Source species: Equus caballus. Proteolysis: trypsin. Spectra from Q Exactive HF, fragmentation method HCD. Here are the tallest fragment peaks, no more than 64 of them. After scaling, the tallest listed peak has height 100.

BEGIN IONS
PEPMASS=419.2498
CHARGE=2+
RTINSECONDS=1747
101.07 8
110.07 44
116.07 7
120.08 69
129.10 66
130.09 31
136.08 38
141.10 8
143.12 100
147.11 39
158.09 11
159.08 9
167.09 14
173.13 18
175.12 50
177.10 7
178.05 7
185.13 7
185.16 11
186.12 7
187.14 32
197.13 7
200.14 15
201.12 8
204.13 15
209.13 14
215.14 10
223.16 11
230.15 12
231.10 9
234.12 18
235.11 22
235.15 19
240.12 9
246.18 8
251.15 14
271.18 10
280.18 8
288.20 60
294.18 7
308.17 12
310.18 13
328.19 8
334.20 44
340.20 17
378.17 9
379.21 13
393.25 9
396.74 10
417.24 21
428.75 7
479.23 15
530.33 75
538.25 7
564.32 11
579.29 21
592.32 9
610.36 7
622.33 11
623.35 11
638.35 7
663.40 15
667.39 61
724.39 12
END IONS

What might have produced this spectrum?
* [+57.0215]-LHASKPK, probable

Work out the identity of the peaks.
H immonium	110.07
y(1)-H2O+	129.10
y(1)-NH3+	130.09
a(1)+	143.12
y(1)+	147.11
y(4)++	230.15
a(2)+	280.18
b(2)+	308.17
y(6)++	334.20
b(3)+	379.21
y(5)+	530.33
y(6)+	667.39

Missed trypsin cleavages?
No.

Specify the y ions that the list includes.
y1, y4, y5 and y6.

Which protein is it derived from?
Ubiquitin protein ligase E3 component n-recognin 4 (UBR4, A0A3Q2GTB7), residues 2641 to 2647.